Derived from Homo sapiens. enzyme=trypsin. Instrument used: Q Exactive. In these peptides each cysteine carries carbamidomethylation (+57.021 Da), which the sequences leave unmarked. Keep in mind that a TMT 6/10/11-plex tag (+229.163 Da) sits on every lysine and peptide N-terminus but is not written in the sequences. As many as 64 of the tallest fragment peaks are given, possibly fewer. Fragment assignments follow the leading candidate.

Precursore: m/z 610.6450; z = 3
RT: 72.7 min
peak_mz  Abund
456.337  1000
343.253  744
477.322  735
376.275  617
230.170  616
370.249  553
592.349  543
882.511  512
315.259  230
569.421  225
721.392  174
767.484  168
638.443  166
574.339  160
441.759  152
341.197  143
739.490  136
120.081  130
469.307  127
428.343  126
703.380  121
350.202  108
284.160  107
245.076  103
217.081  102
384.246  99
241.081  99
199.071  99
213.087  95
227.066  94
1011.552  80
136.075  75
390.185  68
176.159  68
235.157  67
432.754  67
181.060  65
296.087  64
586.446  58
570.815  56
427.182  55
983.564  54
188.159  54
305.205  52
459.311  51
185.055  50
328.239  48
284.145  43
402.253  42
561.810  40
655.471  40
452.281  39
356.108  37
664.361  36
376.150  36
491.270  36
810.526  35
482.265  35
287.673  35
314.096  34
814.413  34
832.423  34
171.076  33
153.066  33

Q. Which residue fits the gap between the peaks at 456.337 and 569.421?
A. Gap of 113.084 observed, consistent with residue mass 113.084 for leucine or isoleucine (L/I).

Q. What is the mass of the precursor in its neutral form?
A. Subtract 1.00728 from the m/z and multiply the result by 3: 1828.913 Da.

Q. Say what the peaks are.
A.
376.28  y1 +K
477.32  y2 +T
592.35  y3 +D
721.39  y4 +E
343.25  b1 +L
456.34  b2 +L
569.42  b3 +L
459.31  y2-H2O
574.34  y3-H2O
287.67  y3-H2O(2+)
703.38  y4-H2O
832.42  y5-H2O
638.44  b4-H3PO4
767.48  b5-H3PO4
882.51  b6-H3PO4
1011.55  b7-H3PO4
315.26  a1
428.34  a2
199.07  DT-H2O internal
217.08  DT internal
227.07  ED-H2O internal
245.08  ED internal
230.17  intact tag

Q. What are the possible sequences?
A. LLLS[+79.9663]EDEEDTK
Confidence in the match: confident
Other possibilities: none found

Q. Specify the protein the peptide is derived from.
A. Eukaryotic translation initiation factor 3 subunit C-like protein (EIF3CL, B5ME19), residues 36 to 46 (other genes whose proteins hold it: 1).

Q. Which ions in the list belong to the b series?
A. b1, b2 and b3.

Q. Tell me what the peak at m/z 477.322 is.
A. It is y2 at m/z 477.322: the last 2 residues (TK), charge 1+.

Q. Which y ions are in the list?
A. y1, y2, y3 and y4.